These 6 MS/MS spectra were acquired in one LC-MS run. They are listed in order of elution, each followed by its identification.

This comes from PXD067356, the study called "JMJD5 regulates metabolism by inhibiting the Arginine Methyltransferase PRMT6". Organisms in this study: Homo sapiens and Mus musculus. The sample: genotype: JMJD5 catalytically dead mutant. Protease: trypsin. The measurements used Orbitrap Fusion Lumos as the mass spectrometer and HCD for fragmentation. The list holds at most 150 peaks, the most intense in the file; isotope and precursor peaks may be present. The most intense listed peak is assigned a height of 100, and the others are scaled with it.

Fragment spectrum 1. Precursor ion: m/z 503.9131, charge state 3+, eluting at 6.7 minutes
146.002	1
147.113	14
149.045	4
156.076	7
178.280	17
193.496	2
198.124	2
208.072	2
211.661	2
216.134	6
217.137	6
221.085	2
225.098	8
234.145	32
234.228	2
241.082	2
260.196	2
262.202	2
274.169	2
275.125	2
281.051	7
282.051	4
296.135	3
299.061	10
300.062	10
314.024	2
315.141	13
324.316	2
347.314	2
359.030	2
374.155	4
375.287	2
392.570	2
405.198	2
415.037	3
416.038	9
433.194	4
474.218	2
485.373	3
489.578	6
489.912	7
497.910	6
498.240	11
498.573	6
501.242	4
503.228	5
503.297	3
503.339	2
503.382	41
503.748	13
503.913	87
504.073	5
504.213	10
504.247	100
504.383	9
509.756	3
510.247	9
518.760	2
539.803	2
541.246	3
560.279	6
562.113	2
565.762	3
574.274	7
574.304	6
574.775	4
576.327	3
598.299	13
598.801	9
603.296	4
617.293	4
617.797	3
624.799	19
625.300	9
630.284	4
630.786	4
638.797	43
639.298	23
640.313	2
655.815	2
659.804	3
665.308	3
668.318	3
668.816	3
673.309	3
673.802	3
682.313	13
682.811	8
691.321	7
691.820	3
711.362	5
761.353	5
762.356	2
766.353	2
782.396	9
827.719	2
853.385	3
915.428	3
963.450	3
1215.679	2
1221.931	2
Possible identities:
- [Carbamyl]-RDSRVSTSSQESK	high, 90%
Precursor error: -0.3 ppm; Species: Homo sapiens; Observed mass: 1508.717 Da
Identified fragments:
parent 3+ isotope 504.247
parent 3+ 503.913
b11 2+ 638.797
y2 234.145
b11 2+ isotope 639.298
y1 147.113
b12 2+ 682.313
y11 2+ 598.299
b2 315.141
parent-NH3 3+ 498.240
b9 2+ 510.247
y11 2+ isotope 598.801
b12 2+ isotope 682.811
b10 2+ 574.274
y2-H2O 216.134
parent-NH3 3+ isotope 498.573
parent-H2O 3+ 497.910
b9-H2O 2+ 501.242
b11-NH3 2+ 630.284
b10 2+ isotope 574.775
b11-NH3 2+ isotope 630.786
b12-NH3 2+ 673.802
b12-H2O 2+ 673.309
b8-NH3 915.428
y8 853.385
b10-NH3 2+ 565.762
y6 665.308
b4-NH3 541.246
y4-NH3 474.218
b5-NH3 640.313
y12 2+ 655.815
y7 766.353

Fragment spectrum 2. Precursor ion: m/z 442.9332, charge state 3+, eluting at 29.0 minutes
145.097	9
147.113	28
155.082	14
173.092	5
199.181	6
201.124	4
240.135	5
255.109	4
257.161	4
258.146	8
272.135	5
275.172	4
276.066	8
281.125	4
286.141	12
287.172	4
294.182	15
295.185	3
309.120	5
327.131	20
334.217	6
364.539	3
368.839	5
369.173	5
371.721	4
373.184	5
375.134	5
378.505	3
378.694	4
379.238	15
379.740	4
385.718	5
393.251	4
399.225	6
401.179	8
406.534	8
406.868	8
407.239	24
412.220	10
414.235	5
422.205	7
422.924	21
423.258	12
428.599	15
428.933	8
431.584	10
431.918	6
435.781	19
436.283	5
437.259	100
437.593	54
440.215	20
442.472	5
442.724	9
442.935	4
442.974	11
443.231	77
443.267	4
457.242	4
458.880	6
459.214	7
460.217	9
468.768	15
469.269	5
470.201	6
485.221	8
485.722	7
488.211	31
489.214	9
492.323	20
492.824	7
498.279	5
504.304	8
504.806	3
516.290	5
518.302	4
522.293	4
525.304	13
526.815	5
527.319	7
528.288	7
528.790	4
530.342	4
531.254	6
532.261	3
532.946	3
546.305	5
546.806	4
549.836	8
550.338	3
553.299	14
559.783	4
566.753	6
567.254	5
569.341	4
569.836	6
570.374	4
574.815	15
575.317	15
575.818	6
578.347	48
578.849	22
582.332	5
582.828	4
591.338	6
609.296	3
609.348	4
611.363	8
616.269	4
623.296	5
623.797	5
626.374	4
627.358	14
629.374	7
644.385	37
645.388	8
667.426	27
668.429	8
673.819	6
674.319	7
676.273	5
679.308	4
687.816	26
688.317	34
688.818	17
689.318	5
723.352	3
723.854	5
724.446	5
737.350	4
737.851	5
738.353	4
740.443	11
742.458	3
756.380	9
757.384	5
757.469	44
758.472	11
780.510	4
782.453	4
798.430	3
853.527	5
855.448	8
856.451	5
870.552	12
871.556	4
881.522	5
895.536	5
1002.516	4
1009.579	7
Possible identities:
- [Carbamyl]-KGDLLLNRVQK	high, 90%
Precursor error: -0.1 ppm; Observed mass: 1325.778 Da
Identified fragments:
parent-NH3 3+ 437.259
parent-NH3 3+ isotope 437.593
y10 2+ 578.347
y6 757.469
y5 644.385
y1 147.113
y10 2+ isotope 578.849
b3-NH3 327.131
y8 2+ 492.323
b4-NH3 440.215
y7 2+ 435.781
y6 2+ 379.238
b8-NH3 2+ 468.768
b5-NH3 553.299
y5-NH3 627.358
y7 870.552
GDL internal 286.141
y6 isotope 758.472
y6-NH3 740.443
y9 2+ 549.836
y2-NH3 258.146
y5 isotope 645.388
y8 2+ isotope 492.824
y10-NH3 2+ 569.836
GDLL internal 399.225
y7 2+ isotope 436.283
b8-NH3 2+ isotope 469.269
b10-NH3 2+ 582.332
y7-NH3 853.527
b9 2+ 526.815
NRVQ internal 498.279
parent 3+ isotope 443.267
b10-NH3 2+ isotope 582.828
y4 530.342
y7 isotope 871.556
b4 457.242
y6 2+ isotope 379.740
y4-NH3 2+ 257.161
b9-NH3 2+ 518.302
y10-H2O 2+ 569.341
parent 3+ 442.935
y2 275.172
y9 2+ isotope 550.338

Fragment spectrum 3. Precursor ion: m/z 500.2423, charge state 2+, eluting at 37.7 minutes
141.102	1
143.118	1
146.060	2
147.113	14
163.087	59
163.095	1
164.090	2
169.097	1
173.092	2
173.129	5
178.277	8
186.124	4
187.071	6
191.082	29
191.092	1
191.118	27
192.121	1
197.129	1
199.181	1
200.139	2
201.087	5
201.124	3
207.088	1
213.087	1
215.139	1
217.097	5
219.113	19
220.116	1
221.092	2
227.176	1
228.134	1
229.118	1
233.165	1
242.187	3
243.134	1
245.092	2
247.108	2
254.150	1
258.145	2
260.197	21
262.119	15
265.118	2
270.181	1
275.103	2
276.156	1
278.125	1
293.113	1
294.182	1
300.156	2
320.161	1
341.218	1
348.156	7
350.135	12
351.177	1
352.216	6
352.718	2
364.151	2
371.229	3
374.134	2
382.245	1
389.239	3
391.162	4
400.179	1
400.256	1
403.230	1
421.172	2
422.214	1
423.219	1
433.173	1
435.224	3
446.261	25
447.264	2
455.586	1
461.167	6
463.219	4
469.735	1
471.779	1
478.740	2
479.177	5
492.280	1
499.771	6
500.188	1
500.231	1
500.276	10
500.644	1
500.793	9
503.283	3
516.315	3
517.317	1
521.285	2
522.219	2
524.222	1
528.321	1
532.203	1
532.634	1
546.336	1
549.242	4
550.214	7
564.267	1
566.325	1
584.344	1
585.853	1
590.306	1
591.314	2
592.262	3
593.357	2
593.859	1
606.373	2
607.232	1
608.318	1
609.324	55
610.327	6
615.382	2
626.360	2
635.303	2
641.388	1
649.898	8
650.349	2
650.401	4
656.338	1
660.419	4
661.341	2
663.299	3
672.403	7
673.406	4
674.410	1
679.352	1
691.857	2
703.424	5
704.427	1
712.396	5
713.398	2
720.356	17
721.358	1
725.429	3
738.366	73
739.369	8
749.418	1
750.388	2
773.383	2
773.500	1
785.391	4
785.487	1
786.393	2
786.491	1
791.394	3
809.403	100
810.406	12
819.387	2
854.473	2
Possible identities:
- [Carbamyl]-FAEYGEIK	high, 85%
- something unlisted	very low, 15%
Precursor error: -0.9 ppm; Observed mass: 998.470 Da
Identified fragments:
y7 809.403
y6 738.366
a1 163.087
y5 609.324
b1 191.082
y4 446.261
y2 260.197
y6-H2O 720.356
b2 262.119
y1 147.113
EYG internal 350.135
y7 isotope 810.406
y6 isotope 739.369
y5 isotope 610.327
GE internal 187.071
AE internal 201.087
EYGE internal 479.177
b3 391.162
YGEI internal 463.219
y3 389.239
y7-H2O 791.394
y2-H2O 242.187
y3-H2O 371.229
GEI internal 300.156
y4 isotope 447.264
AE-CO internal 173.092
YG internal 221.092
EY-H2O internal 275.103
AEYG internal 421.172
a1 isotope 164.090
EY-CO internal 265.118
y5-H2O 591.314
AEY internal 364.151
EY internal 293.113
EI internal 243.134
EI-CO internal 215.139
y6-H2O isotope 721.358

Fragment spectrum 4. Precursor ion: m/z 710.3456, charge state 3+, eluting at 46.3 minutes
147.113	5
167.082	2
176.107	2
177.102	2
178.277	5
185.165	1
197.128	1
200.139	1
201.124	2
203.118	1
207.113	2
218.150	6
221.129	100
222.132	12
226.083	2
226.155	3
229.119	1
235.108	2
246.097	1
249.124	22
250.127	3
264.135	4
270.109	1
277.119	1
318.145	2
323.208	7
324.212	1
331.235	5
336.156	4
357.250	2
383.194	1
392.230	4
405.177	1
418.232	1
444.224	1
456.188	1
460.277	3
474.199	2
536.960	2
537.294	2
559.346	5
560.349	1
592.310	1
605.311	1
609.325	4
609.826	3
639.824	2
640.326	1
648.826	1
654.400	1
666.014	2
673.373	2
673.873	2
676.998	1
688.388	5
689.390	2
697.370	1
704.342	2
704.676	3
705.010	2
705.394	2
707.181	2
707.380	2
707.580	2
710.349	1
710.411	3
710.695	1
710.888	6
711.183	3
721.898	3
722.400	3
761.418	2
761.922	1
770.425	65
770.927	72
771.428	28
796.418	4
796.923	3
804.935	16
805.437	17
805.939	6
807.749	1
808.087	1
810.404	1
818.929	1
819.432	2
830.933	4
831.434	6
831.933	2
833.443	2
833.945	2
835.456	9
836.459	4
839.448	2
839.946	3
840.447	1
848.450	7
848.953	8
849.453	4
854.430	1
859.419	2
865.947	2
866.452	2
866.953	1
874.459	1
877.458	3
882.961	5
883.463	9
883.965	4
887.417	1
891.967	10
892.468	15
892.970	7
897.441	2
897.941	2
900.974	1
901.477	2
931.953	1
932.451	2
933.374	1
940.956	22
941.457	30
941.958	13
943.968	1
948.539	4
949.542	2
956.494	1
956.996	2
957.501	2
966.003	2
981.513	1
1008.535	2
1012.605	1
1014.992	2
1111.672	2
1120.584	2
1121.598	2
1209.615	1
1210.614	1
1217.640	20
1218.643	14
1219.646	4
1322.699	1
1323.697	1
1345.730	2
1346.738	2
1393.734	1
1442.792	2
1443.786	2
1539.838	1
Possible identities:
- TFSSS[Phospho]PPKPGDIFEVELAK	very high, 98%
Precursor error: +0.9 ppm; Species: Homo sapiens; Observed mass: 2128.015 Da
Identified fragments:
a2 221.129
y14 2+ isotope 770.927
y14 2+ 770.425
y17 2+ isotope 941.457
y14 2+ 2nd isotope 771.428
b2 249.124
y17 2+ 940.956
y11 1217.640
y15-H3PO4 2+ isotope 805.437
y15-H3PO4 2+ 804.935
y17-H3PO4 2+ isotope 892.468
y11 isotope 1218.643
y17 2+ 2nd isotope 941.958
a2 isotope 222.132
y17-H3PO4 2+ 891.967
y7 835.456
y16-H3PO4 2+ isotope 848.953
y17-H3PO4 2+ 2nd isotope 892.970
PPK internal 323.208
y16-H3PO4 2+ 848.450
y15-H3PO4 2+ 2nd isotope 805.939
y2 218.150
y1 147.113
y5 559.346
y3 331.235
y6 688.388
b3 336.156
y11 2+ 609.325
y7 isotope 836.459
y11 2nd isotope 1219.646
y16-H3PO4 2+ 2nd isotope 849.453
y8 948.539
PK internal 226.155
y4 460.277
parent-NH3 3+ 704.676
y11 2+ isotope 609.826
y13 2+ 721.898
y13 2+ isotope 722.400
b2 isotope 250.127
parent-NH3 3+ isotope 705.010
y8 isotope 949.542
y13 isotope 1443.786
y2-NH3 201.124
y14-H2O 2+ 761.418
y12 1345.730
y10 1120.584
b3-H2O 318.145
FS internal 235.108
y12 2+ 673.373
y16 2+ 897.441
y12 isotope 1346.738
y12 2+ isotope 673.873
y6 isotope 689.390
FS-CO internal 207.113
y13 1442.792
parent-H2O 3+ 704.342
y17-NH3 2+ 932.451
y16 2+ isotope 897.941
y14-H2O 2+ isotope 761.922
PPKPGD internal 592.310
parent 3+ 710.349
y14 1539.838
DI internal 229.119
y7 2+ 418.232
y5 isotope 560.349
y2-H2O 200.139
PGD internal 270.109
PGDI internal 383.194
FE internal 277.119
PPK internal isotope 324.212
b4-H2O 405.177
y17-H2O 2+ 931.953

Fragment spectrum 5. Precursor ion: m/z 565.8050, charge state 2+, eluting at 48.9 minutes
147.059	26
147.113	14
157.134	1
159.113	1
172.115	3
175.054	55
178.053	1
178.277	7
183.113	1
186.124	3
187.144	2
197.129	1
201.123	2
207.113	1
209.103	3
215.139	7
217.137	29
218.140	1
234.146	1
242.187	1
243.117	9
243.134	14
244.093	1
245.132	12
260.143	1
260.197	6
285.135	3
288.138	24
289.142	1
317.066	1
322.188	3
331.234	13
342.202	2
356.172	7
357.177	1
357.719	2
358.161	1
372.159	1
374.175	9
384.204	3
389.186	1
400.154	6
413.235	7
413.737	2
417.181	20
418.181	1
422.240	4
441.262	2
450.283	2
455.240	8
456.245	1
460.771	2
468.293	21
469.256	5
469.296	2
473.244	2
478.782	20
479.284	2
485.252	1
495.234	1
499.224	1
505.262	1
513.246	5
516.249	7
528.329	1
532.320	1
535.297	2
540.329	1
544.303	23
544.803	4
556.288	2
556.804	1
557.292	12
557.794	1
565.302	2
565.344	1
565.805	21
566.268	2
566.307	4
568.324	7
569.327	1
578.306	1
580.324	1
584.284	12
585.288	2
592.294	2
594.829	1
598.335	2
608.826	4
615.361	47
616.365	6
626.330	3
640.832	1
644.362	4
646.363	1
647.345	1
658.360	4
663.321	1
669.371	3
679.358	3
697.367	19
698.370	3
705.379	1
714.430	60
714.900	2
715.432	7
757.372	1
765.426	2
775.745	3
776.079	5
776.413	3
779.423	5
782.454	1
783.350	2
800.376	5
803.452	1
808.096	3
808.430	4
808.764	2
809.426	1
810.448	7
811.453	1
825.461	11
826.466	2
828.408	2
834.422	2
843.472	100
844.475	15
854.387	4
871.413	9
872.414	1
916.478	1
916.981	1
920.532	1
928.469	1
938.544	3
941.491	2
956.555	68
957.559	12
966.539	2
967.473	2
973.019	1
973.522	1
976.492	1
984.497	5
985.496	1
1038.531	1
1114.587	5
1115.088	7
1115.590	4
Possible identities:
- [Carbamyl]-MLEVFHAIK	high, 85%
- something unlisted	very low, 15%
Precursor error: +0.0 ppm; Observed mass: 1129.595 Da
Identified fragments:
y7 843.472
y8 956.555
y6 714.430
b1 175.054
y5 615.361
a1 147.059
b2 288.138
parent 2+ 565.805
y4 468.293
y8 2+ 478.782
b3 417.181
y7 isotope 844.475
LE internal 243.134
y1 147.113
y3 331.234
y8 isotope 957.559
parent-NH3 2+ 557.292
y7-H2O 825.461
b7 871.413
VFHA internal 455.240
y7-H2O 2+ 413.235
y6 isotope 715.432
b4 516.249
FHA internal 356.172
LE-CO internal 215.139
y2 260.197
y5 isotope 616.365
FHAI internal 469.256
b8 984.497
b6 800.376
EVFH internal 513.246
y7 2+ 422.240
parent 2+ isotope 566.307
HA internal 209.103
VFH internal 384.204
FH internal 285.135
y8-H2O 938.544
HAI internal 322.188
y8 2+ isotope 479.284
y6 2+ 357.719
LEV internal 342.202
y7-H2O isotope 826.466
y5-NH3 598.335
y4-H2O 450.283
y7-H2O 2+ isotope 413.737
y4 isotope 469.296
b8 isotope 985.496
parent-NH3 2+ isotope 557.794
b7 isotope 872.414
a2 260.143
b5 663.321
b2 isotope 289.142
a3 389.186
parent-H2O 2+ 556.804
b3 isotope 418.181
VFHA internal isotope 456.245
FHA internal isotope 357.177
y2-H2O 242.187

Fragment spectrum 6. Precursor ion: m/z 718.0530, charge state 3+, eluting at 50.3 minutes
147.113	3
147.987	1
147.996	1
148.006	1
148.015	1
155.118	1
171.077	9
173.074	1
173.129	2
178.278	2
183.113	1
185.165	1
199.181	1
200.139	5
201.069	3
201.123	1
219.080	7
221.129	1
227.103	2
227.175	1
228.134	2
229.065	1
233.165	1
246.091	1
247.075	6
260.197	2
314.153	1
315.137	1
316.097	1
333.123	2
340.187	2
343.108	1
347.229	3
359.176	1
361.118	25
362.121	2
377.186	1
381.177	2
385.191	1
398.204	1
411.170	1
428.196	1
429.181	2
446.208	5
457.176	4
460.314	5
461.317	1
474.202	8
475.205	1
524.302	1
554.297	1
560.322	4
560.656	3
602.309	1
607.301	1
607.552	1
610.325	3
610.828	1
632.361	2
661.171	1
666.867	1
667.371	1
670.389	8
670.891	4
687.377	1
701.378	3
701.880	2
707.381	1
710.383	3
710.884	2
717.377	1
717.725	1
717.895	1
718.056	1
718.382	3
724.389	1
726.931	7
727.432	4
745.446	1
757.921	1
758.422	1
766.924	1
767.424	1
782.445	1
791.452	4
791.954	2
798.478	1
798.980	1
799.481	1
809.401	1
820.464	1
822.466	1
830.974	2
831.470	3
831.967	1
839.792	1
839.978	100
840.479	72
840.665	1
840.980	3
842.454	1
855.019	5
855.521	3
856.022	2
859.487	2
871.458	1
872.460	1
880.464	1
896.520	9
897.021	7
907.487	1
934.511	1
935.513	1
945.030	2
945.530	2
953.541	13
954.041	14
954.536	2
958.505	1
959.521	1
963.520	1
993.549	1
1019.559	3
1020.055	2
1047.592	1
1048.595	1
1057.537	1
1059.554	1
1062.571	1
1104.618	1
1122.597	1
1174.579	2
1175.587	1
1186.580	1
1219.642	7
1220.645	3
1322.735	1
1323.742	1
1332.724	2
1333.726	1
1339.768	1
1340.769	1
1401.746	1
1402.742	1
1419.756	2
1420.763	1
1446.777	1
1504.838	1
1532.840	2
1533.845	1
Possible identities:
- N[Deamidated]MNLPEIPRNINIGDISIK	high, 90%
- NMN[Deamidated]LPEIPRNINIGDISIK	very low, 10%
Precursor error: +0.6 ppm; Species: Homo sapiens; Observed mass: 2151.137 Da
Identified fragments for the leading candidate:
y15 2+ 839.978
y15 2+ isotope 840.479
b3 361.118
y17 2+ isotope 954.041
y17 2+ 953.541
y16 2+ 896.520
y12 2+ 670.389
b4 474.202
a2 219.080
y16 2+ isotope 897.021
y13 2+ 726.931
b2 247.075
y4 460.314
a4 446.208
NL-CO internal 200.139
y14 2+ 791.452
b4-NH3 457.176
y12 2+ isotope 670.891
y13 2+ isotope 727.432
y3 347.229
y15-NH3 2+ 831.470
y15 2+ 2nd isotope 840.980
y1 147.113
y6 632.361
y14 2+ isotope 791.954
IS-CO internal 173.129
PE internal 227.103
b3 isotope 362.121
y17 2+ 2nd isotope 954.536
a3 333.123
LPE internal 340.187
NL internal 228.134
y17-NH3 2+ 945.030
y17-NH3 2+ isotope 945.530
y2 260.197
y8 859.487
y15-H2O 2+ 830.974
y15-NH3 2+ isotope 831.967
IS internal 201.123
MN internal 246.091
y7 745.446
y12 1339.768
b2-H2O 229.065
b3-H2O 343.108
IS-H2O internal 183.113
b4 isotope 475.205
y4 isotope 461.317
y14-H2O 2+ 782.445
y12-NH3 1322.735
y12 isotope 1340.769
PEIPRN internal 707.381
MNL internal 359.176
y12-NH3 isotope 1323.742
parent 3+ 718.056
y8-NH3 842.454